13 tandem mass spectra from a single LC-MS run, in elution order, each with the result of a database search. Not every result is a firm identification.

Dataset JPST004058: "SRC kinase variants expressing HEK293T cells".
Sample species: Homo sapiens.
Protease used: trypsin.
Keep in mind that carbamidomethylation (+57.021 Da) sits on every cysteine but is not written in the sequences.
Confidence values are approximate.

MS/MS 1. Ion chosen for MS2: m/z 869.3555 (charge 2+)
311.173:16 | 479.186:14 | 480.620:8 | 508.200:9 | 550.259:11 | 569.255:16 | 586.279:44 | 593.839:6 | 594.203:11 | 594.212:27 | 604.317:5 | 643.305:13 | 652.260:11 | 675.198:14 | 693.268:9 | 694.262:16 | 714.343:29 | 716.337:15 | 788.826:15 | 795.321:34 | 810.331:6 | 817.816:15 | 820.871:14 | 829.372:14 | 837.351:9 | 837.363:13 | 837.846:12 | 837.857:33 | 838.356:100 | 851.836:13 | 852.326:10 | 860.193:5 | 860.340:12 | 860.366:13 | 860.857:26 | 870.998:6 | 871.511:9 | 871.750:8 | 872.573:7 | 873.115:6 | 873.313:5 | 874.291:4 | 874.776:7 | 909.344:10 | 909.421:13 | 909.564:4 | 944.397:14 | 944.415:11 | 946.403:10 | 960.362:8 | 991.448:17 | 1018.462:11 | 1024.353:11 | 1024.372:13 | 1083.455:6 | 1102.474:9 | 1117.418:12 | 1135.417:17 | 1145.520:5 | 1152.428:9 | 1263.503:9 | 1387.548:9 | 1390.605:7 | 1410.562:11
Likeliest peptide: AKEEQQDDTVY[Phospho]M[Oxidation]GK - near certain, 99%
Theoretical neutral mass: 1736.6964 Da; Precursor error: -0.0 ppm; Explained intensity: 23%; Source protein: Dynactin subunit 1 (DCTN1, Q14203); Protein's organism: Homo sapiens
Labelled peaks: 586.279 = b5, 714.343 = b6, 311.173 = b3-H2O, 569.255 = b5-NH3, 944.397 = b8, 829.372 = b7, 1024.372 = y8, 837.363 = p-CH4SO 2+, 594.203 = y4, 909.344 = y7, 1152.428 = y9, 693.268 = y5, 1387.548 = b11

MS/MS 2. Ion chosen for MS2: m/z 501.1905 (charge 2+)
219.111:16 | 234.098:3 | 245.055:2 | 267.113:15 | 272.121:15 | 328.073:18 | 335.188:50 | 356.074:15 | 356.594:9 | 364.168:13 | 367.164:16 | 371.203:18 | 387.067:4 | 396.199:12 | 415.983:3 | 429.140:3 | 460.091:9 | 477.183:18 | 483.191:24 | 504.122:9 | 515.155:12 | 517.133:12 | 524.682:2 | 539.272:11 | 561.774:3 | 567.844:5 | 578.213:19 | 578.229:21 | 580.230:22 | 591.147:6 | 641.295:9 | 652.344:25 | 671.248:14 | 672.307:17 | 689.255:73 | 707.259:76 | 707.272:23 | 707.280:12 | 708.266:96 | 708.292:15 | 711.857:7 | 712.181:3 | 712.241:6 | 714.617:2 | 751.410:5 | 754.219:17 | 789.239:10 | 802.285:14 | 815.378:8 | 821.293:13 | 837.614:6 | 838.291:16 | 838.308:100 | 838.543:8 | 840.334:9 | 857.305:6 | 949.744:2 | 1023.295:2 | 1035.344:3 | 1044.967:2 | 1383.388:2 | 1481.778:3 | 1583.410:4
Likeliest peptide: YMEY[Phospho]STK - near certain, 99%
Theoretical neutral mass: 1000.3613 Da; Precursor error: +5.1 ppm; Explained intensity: 38%; Source protein: Diacylglycerol kinase alpha (DGKA, P23743); Protein's organism: Homo sapiens
Labelled peaks: 838.308 = y6, 707.259 = y5, 689.255 = y5-H2O, 335.188 = y3, 578.229 = y4, 754.219 = b5, 267.113 = a2, 821.293 = y6-NH3, 504.122 = internal-MEY[Phospho]

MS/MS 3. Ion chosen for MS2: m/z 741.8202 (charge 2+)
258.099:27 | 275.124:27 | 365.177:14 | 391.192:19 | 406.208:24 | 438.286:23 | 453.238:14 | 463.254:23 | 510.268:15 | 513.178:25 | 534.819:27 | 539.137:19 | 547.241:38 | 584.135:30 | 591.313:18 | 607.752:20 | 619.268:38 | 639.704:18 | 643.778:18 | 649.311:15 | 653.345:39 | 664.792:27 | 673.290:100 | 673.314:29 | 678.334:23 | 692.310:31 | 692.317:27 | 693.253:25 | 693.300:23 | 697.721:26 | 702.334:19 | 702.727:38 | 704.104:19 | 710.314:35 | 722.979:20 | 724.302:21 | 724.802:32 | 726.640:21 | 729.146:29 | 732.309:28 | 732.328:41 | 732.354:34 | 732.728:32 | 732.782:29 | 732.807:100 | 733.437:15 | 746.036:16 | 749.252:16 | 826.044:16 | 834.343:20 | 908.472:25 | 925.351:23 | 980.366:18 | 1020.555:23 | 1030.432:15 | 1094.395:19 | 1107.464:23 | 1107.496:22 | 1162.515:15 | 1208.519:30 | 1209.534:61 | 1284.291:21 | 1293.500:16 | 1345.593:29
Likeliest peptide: HHTSSVY[Phospho]SISER - near certain, 99%
Theoretical neutral mass: 1481.6300 Da; Precursor error: -2.8 ppm; Explained intensity: 24%; Source protein: Dynamin-binding protein (DNMBP, Q6XZF7); Protein's organism: Homo sapiens
Labelled peaks: 673.290 = y11 2+, 732.807 = p-H2O 2+, 1208.519 = y10, 1345.593 = y11, 275.124 = b2, 664.792 = y11-NH3 2+, 1107.464 = y9, 834.343 = y6, 391.192 = y3, 591.313 = y5, 649.311 = b6

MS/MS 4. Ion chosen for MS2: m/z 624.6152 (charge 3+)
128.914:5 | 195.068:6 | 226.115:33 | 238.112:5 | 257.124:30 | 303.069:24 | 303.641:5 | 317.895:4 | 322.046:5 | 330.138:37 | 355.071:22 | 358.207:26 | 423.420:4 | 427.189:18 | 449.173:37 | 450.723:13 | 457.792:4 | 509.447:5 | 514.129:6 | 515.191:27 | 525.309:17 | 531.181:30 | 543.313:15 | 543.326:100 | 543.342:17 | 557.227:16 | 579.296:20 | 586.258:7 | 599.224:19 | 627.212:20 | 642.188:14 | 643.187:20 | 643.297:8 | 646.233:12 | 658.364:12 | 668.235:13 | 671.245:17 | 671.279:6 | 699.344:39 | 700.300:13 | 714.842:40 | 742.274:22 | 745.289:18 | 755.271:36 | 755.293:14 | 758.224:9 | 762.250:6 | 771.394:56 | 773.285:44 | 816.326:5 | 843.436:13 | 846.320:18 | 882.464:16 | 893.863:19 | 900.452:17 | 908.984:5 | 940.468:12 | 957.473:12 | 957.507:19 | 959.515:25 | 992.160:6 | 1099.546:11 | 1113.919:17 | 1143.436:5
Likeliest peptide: SY[Phospho]LSGGAGAAGGGGADPGNKK - very likely, 85% / S[Phospho]YLSGGAGAAGGGGADPGNKK - long shot, 15%
Theoretical neutral mass: 1870.8211 Da; Precursor error: +1.4 ppm; Explained intensity: 41%; Source protein: Transcriptional repressor protein YY1 (YY1, P25490); Protein's organism: Homo sapiens
Labelled peaks, taking the likeliest candidate: 543.326 = y5, 771.394 = y19 2+, 773.285 = b8, 714.842 = y18 2+, 755.271 = b8-H2O, 257.124 = internal-GAGA, 531.181 = b4, 303.069 = a2, 627.212 = b6-H2O, 745.289 = a8, 900.452 = y10, 843.436 = y9, 450.723 = y10 2+, 957.473 = y11, 658.364 = y6, 1099.546 = y13, 1143.436 = b14

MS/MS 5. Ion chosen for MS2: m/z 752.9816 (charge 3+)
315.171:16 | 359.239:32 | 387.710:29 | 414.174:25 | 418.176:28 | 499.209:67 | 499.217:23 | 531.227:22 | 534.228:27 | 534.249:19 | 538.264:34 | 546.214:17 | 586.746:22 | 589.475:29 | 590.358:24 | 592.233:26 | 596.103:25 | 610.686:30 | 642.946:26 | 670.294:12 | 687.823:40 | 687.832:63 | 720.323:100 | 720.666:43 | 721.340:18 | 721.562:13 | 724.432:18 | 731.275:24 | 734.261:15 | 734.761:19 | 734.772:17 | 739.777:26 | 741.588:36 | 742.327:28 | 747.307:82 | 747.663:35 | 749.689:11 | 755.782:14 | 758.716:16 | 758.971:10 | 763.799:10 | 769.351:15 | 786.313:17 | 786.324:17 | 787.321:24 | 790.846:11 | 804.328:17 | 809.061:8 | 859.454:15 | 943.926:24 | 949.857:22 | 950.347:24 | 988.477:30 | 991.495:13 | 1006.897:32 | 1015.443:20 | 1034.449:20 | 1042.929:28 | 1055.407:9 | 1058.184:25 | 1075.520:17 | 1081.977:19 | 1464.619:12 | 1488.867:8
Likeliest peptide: RDQMEGSPNS[Phospho]SESFEHIAR - likely, 70% / RDQMEGS[Phospho]PNSSESFEHIAR - long shot, 15%
Source protein: Protein PRRC2C (PRRC2C, Q9Y520); Protein's organism: Homo sapiens
Labelled peaks, taking the likeliest candidate: 720.323 = p-H3PO4 3+, 747.307 = p-NH3 3+, 499.209 = b9-H2O 2+, 538.264 = y9 2+, 359.239 = y3, 988.477 = y8, 531.227 = b4, 949.857 = b16 2+, 1015.443 = b9, 734.761 = b13-NH3 2+, 786.324 = b7-H2O, 804.328 = b7, 1075.520 = y9, 734.261 = b13-H2O 2+, 859.454 = y7

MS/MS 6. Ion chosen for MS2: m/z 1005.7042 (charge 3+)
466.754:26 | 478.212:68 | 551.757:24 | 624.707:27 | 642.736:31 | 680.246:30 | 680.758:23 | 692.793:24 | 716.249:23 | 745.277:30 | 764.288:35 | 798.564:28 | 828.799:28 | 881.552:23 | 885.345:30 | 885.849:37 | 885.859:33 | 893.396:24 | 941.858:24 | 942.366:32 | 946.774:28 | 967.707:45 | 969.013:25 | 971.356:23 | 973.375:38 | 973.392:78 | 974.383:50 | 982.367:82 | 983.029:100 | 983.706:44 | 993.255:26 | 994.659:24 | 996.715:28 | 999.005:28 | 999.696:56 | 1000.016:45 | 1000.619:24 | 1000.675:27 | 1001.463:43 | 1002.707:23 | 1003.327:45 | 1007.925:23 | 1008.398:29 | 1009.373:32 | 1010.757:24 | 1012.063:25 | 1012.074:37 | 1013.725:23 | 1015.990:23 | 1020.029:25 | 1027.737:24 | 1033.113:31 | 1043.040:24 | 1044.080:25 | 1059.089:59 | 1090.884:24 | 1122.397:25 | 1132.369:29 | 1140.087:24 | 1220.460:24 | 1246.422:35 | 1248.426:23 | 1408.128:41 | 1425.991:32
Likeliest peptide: HSTSPSLDSEY[Phospho]NEELNEDDS[Phospho]QSDEK - likely, 70% / HSTSPSLDS[Phospho]EYNEELNEDDS[Phospho]QSDEK - long shot, 5%
Labelled peaks, taking the likeliest candidate: 478.212 = y4, 999.696 = p-H2O 3+, 1000.016 = p-NH3 3+, 1003.327 = y8, 885.849 = b15 2+ 13C, 764.288 = b13 2+, 1246.422 = y10, 942.366 = b16 2+, 1425.991 = b24-H2O 2+, 642.736 = b11 2+, 680.246 = y11 2+, 885.345 = b15 2+, 1132.369 = y9, 828.799 = b14 2+, 1220.460 = b21-H3PO4 2+

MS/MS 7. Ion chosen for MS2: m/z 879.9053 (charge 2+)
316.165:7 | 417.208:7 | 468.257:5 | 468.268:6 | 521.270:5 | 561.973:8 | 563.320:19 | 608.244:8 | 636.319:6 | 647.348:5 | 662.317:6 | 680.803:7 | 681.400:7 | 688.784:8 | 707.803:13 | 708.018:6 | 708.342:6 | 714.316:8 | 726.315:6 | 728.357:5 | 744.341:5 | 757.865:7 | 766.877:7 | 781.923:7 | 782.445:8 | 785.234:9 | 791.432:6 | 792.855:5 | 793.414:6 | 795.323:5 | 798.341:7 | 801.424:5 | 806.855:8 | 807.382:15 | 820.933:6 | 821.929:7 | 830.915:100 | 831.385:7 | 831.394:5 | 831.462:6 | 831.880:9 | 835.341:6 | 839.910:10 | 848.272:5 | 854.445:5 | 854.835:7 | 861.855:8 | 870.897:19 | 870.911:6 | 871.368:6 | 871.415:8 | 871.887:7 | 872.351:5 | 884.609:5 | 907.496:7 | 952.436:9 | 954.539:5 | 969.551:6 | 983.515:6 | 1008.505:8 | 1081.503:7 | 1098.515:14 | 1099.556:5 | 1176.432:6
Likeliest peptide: RLS[Phospho]EQLAHT[Phospho]PTAFK - very likely, 90%
Theoretical neutral mass: 1757.7903 Da; Precursor error: +3.3 ppm; Explained intensity: 38%; Source protein: Phosphatidylinositol 4-kinase beta (PI4KB, Q9UBF8); Protein's organism: Homo sapiens
Labelled peaks: 830.915 = p-H3PO4 2+, 563.320 = y5, 870.897 = p-H2O 2+, 807.382 = b6, 1098.515 = b9-H3PO4, 952.436 = y8, 806.855 = b13 2+, 757.865 = b13-H3PO4 2+, 798.341 = b13-NH3 2+, 468.257 = b4-H3PO4, 792.855 = y13-H2O 2+, 744.341 = y6

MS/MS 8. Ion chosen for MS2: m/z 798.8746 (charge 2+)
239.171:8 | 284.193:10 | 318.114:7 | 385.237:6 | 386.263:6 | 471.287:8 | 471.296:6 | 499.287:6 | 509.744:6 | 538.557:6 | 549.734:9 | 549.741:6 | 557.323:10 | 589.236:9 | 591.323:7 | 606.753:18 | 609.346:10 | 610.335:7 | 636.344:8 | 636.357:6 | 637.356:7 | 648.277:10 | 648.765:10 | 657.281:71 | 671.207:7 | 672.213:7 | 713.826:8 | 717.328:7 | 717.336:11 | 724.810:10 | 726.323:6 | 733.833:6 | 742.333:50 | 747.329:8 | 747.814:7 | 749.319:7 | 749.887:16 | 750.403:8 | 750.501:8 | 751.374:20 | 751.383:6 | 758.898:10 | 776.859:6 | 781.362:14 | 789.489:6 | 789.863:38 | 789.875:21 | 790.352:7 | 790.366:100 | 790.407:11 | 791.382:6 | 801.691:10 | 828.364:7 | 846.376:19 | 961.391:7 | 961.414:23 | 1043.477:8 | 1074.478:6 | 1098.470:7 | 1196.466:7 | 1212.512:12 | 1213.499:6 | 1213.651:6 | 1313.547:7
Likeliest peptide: IGITNHDEY[Phospho]SLVR - near certain, 99%
Theoretical neutral mass: 1595.7345 Da; Precursor error: +0.1 ppm; Explained intensity: 58%; Source protein: Talin-1 (TLN1, Q9Y490); Protein's organism: Homo sapiens
Labelled peaks: 790.366 = p-NH3 2+, 657.281 = y10 2+, 742.333 = y12 2+, 961.414 = y7, 789.875 = p-H2O 2+, 751.374 = b7, 846.376 = y6, 606.753 = y9 2+, 749.887 = p-H3PO4 2+, 1212.512 = y9, 717.336 = y5, 284.193 = b3, 648.765 = y10-NH3 2+, 648.277 = y10-H2O 2+, 549.734 = y8 2+, 636.344 = b6, 713.826 = y11 2+, 1098.470 = y8, 1313.547 = y10, 828.364 = y6-H2O, 733.833 = y12-NH3 2+, 385.237 = b4, 471.296 = a5, 499.287 = b5

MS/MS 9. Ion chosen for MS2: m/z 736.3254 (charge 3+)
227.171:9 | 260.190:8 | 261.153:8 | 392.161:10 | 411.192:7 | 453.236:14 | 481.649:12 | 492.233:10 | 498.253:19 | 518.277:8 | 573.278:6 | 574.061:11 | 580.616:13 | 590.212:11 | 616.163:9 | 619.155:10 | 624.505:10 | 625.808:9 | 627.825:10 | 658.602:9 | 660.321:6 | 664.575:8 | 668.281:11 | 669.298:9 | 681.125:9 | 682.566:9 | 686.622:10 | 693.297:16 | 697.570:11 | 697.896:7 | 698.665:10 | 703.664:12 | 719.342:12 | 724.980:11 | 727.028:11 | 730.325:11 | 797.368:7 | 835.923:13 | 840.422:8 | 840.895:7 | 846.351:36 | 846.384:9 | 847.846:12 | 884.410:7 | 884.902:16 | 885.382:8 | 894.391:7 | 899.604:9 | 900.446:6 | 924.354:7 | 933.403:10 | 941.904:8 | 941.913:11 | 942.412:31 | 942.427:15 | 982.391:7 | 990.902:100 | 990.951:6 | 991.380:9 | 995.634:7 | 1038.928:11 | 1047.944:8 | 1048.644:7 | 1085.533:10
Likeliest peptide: LIDSSGSASVLTHS[Phospho]S[Phospho]SGNSLK - long shot, 15% / LIDSSGSASVLTHS[Phospho]SS[Phospho]GNSLK - long shot, 10% / LIDSSGSASVLTHSS[Phospho]S[Phospho]GNSLK - long shot, 10% / LIDSSGSASVLTHS[Phospho]SSGNS[Phospho]LK - long shot, 5%
Labelled peaks, taking the likeliest candidate: 990.902 = y19 2+, 846.351 = y16 2+, 498.253 = b5-H2O, 703.664 = p-H3PO4 3+, 941.913 = y19-H3PO4 2+, 1038.928 = y20-NH3 2+, 730.325 = p-H2O 3+, 933.403 = y18 2+, 840.895 = y17-H3PO4 2+, 982.391 = y19-NH3 2+, 884.410 = y18-H3PO4 2+, 797.368 = y16-H3PO4 2+, 660.321 = b7, 573.278 = b6

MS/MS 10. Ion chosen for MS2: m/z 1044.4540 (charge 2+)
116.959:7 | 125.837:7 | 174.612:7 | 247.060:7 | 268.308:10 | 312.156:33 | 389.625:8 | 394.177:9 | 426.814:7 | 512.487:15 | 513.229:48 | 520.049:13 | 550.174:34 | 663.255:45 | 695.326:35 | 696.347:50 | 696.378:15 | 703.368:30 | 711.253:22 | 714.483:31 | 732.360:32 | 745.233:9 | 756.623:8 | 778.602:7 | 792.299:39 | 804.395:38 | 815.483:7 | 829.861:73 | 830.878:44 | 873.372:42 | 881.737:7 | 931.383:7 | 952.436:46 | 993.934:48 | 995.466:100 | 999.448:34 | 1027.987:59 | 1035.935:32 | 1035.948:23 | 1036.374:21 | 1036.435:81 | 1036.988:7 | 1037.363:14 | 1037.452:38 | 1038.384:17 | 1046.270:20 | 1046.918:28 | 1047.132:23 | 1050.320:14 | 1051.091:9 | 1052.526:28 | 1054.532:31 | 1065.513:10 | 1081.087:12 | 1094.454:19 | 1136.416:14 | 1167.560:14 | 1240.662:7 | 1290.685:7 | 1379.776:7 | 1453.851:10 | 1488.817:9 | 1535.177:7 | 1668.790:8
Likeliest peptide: NLDSTTVAIHDEEIY[Phospho]CK - very likely, 90%
Theoretical neutral mass: 2086.8919 Da; Precursor error: +0.8 ppm; Explained intensity: 31%; Source protein: Cysteine and glycine-rich protein 2 (CSRP2, Q16527); Protein's organism: Homo sapiens
Labelled peaks: 995.466 = p-H3PO4 2+, 829.861 = y13 2+, 513.229 = b5-H2O, 663.255 = y4, 873.372 = y14 2+, 792.299 = y5, 550.174 = y3, 1035.935 = p-NH3 2+, 1052.526 = b10, 1036.374 = y7, 1167.560 = b11

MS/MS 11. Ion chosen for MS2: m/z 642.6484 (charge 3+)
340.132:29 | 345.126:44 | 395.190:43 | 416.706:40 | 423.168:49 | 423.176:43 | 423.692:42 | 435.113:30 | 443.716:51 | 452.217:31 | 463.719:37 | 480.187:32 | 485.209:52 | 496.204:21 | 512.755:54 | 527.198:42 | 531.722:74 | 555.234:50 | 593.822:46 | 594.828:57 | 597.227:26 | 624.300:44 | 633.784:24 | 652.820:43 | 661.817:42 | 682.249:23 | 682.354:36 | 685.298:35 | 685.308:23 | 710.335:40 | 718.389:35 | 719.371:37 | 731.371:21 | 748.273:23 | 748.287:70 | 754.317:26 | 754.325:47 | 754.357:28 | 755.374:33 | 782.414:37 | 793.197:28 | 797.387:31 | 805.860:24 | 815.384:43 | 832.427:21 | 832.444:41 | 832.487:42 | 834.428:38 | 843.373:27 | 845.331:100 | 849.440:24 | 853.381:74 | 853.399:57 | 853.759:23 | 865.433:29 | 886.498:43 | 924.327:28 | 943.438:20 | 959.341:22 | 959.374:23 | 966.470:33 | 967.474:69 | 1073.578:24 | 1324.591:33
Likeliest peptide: APIQTY[Phospho]VLGANNQETVK - very likely, 90%
Theoretical neutral mass: 1924.9296 Da; Precursor error: -3.2 ppm; Explained intensity: 14%; Source protein: CWF19-like protein 1 (CWF19L1, Q69YN2); Protein's organism: Homo sapiens
Labelled peaks: 853.381 = b7, 443.716 = y8-NH3 2+, 815.384 = y7-NH3, 416.706 = y7 2+, 966.470 = b8, 754.317 = b6, 1073.578 = y10, 832.427 = y7, 943.438 = y9-NH3

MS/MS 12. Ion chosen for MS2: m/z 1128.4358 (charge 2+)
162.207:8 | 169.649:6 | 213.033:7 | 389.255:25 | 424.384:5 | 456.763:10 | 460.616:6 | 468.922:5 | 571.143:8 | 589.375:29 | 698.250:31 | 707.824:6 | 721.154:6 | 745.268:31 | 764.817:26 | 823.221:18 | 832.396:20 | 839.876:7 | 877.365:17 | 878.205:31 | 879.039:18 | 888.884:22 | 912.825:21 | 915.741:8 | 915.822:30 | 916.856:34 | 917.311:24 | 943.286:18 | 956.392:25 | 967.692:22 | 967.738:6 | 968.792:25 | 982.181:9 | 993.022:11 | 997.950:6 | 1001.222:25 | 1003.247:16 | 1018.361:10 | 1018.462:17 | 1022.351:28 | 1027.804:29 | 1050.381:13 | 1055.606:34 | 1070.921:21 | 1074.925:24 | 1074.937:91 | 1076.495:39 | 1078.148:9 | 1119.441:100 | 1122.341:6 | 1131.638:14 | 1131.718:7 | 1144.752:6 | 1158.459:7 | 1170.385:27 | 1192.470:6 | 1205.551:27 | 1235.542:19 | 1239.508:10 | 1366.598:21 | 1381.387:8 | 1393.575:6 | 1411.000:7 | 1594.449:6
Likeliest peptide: CEEEDVEMSEDAY[Phospho]TVLTR - very likely, 90%
Theoretical neutral mass: 2254.8647 Da; Precursor error: -3.4 ppm; Explained intensity: 18%; Source protein: RuvB-like 2 (RUVBL2, Q9Y230); Protein's organism: Homo sapiens
Labelled peaks: 1119.441 = p-H2O 2+, 589.375 = y5, 1022.351 = b8, 389.255 = y3, 832.396 = y6, 1018.462 = y8

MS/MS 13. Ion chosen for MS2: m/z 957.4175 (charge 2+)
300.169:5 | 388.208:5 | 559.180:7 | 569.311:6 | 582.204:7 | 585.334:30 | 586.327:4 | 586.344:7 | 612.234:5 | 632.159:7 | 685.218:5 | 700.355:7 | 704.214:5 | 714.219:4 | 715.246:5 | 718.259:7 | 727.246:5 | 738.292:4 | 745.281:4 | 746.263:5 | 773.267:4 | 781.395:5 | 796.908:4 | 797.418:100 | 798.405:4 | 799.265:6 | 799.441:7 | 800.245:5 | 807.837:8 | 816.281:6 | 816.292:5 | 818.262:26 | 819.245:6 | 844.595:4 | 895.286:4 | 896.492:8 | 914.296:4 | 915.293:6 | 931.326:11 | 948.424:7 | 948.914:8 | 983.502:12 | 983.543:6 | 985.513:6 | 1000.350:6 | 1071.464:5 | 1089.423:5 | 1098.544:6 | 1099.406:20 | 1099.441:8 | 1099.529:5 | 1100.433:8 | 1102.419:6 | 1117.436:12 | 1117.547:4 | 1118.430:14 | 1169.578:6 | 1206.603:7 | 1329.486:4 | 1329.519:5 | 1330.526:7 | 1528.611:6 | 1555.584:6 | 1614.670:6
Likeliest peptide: WISDY[Phospho]ADSVPDPEALR - near certain, 99%
Theoretical neutral mass: 1912.8244 Da; Precursor error: -2.1 ppm; Explained intensity: 56%; Source protein: Ribosomal RNA-processing protein 7 homolog A (RRP7A, Q9Y3A4); Protein's organism: Homo sapiens
Labelled peaks: 797.418 = y7, 585.334 = y5, 1099.406 = b9-H2O, 1118.430 = b9 13C, 1117.436 = b9, 983.502 = y9, 931.326 = b7, 807.837 = y14 2+, 948.914 = p-NH3 2+, 896.492 = y8, 559.180 = internal-ISDY[Phospho], 700.355 = y6, 1330.526 = b11 13C, 948.424 = p-H2O 2+, 1098.544 = y10, 1000.350 = b8-H2O, 1169.578 = y11, 1555.584 = b13, 1614.670 = y14, 727.246 = b5-H2O, 300.169 = b2, 1329.519 = b11, 816.292 = b6, 1089.423 = a9